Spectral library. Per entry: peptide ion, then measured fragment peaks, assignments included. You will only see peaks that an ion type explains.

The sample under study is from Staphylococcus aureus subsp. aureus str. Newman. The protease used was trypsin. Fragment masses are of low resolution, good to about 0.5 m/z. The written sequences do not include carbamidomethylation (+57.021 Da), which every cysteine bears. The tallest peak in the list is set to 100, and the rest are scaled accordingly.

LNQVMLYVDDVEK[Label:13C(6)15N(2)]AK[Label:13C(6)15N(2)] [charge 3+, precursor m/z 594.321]
777.4; 100 "y13^2"
834.4; 54 "y14^2"
663.9; 48 "y11^2"
713.5; 43 "y12^2"
825.9; 11 "y14-17^2 or y14-18^2"
541.7; 8 "y9^2"
228.1; 5 "b2"
820.6; 5 "y7"
356.2; 4 "b3"
438.3; 3 "b4-17"
481.2; 3 "b8^2"
455.3; 3 "b4"
211.0; 3 "b2-17"
Certainty: high, 99%